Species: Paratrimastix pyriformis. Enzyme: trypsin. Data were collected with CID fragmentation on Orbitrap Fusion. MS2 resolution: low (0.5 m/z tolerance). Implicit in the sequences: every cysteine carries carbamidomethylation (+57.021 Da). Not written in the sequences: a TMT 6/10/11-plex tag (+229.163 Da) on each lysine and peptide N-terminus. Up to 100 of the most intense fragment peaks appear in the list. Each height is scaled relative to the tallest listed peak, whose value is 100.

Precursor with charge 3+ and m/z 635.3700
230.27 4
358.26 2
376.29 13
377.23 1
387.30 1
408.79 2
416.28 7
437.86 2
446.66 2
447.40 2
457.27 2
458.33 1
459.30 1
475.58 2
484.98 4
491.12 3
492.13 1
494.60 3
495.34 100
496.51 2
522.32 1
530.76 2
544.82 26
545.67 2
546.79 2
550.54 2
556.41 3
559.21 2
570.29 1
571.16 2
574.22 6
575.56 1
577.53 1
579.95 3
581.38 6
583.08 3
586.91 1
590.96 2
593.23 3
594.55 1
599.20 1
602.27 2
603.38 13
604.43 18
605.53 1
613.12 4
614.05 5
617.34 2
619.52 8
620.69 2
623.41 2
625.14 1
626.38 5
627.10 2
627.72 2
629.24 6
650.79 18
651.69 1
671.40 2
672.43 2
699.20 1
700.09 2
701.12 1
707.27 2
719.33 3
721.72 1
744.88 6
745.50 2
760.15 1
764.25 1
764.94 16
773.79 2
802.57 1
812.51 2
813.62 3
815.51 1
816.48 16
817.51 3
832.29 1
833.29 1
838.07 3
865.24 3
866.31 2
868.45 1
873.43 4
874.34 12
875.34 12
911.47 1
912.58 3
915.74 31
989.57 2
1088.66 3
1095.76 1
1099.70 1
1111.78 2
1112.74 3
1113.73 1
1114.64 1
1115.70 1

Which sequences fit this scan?
ADKTDVPDIDK
Probability: 0.99

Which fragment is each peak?
y1 (376.29) | y3 (604.43) | y5 (816.48) | y6 (915.74) | y9^2 (744.88) | b2 (416.28) | b5^2 (495.34) | b6 (1088.66) | b6^2 (544.82) | b8^2 (650.79) | b10^2 (764.94) | y1-18 (358.26) | y1 isotope (377.23) | y3 isotope (605.53) | y5 isotope (817.51)

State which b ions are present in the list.
b2, b5, b6, b8 and b10.